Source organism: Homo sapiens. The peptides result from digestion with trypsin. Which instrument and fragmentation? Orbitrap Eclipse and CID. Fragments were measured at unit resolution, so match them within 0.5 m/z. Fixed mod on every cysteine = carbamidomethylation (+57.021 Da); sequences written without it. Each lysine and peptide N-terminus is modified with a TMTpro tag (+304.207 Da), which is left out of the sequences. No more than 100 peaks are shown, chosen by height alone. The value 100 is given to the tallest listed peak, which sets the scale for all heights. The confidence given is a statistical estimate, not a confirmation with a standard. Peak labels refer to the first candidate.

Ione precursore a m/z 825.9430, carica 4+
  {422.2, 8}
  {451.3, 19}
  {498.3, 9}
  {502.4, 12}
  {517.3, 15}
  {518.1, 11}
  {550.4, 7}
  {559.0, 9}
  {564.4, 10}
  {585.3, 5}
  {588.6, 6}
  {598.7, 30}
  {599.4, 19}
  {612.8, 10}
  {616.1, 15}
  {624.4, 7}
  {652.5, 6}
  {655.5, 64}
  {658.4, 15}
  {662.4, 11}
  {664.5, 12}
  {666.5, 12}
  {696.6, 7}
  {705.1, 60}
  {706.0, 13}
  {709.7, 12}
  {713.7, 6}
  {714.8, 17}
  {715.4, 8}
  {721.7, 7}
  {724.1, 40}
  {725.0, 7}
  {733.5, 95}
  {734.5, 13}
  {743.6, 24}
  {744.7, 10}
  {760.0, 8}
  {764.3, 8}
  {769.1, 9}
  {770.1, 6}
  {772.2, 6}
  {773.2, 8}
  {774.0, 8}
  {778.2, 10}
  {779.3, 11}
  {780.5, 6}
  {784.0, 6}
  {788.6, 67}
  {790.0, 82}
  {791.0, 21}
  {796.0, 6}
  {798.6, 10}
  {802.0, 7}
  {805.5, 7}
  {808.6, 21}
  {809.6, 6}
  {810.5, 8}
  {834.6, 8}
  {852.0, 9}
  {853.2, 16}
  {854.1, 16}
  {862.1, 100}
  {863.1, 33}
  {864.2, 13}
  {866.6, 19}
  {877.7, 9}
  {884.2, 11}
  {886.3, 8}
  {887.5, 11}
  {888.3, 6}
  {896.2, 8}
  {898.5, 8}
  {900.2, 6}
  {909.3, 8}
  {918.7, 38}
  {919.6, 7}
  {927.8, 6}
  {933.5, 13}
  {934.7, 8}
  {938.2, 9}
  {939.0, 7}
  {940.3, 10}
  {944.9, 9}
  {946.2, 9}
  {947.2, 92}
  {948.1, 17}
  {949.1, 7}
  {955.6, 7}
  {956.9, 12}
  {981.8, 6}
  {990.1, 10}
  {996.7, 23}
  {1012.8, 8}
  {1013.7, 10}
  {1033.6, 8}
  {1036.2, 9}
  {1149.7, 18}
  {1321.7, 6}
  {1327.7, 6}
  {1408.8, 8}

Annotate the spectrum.
451.3: y(1), 422.2: y(5) 2+, 502.4: y(6) 2+, 559.0: y(7) 2+, 616.1: y(8) 2+, 666.5: y(9) 2+, 724.1: y(10) 2+, 788.6: y(11) 2+, 862.1: y(12) 2+, 918.7: y(13) 2+, 612.8: y(13) 3+, 947.2: y(14) 2+, 996.7: y(15) 2+, 1033.6: b(7), 655.5: b(9) 2+, 1408.8: b(10), 705.1: b(10) 2+, 733.5: b(11) 2+, 790.0: b(12) 2+, 1036.2: b(16) 2+, 1149.7: b(18) 2+, 1321.7: b(21) 2+, 658.4: b(3)-NH3

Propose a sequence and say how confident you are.
LQEASEAYLVGLFEDTNLCAIHAK
Match probability: 0.99

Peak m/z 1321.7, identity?
You are looking at b(21) 2+ at m/z 1321.7, which corresponds to the first 21 residues (LQEASEAYLVGLFEDTNLCAI), charge 2+.

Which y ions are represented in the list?
y1, y5, y6, y7, y8, y9, y10, y11, y12, y13, y14 and y15.

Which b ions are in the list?
b7, b9, b10, b11, b12, b16, b18 and b21.

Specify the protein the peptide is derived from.
Histone H3.3 (H3-3A, P84243), residues 93 to 116 (not unique: other genes encoding it, 1).